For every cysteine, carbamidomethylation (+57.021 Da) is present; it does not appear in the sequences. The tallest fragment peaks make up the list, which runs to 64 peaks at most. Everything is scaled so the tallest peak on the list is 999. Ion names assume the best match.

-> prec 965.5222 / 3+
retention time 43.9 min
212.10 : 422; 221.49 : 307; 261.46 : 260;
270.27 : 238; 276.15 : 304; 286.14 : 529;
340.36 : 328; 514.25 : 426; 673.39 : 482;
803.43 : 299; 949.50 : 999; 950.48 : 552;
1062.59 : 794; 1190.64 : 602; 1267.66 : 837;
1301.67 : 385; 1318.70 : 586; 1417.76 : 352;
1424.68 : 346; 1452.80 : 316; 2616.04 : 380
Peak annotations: 276.15 y2, 673.39 y6, 949.50 y8, 1062.59 y9, 1190.64 y10, 1318.70 y11, 286.14 b3, 514.25 b5, 1267.66 b12, 1301.67 y11-17, 212.10 int(PN)
Suggested sequence: GDLVEVIKDSPNPIVQQLFEGQVIEK
Assignment confidence: highly likely, 90%
Mods: none
Molecular formula: C130H212N32O42
Calculated monoisotopic mass: 2893.5437 Da
Error: +0.4 ppm
Backbone bonds with an ion: 9 of 25
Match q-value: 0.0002
Neutral mass: 2893.545 Da

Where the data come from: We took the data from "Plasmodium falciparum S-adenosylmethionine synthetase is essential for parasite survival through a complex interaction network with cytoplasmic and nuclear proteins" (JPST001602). Proteolysis was carried out with trypsin. Dissociation method: HCD.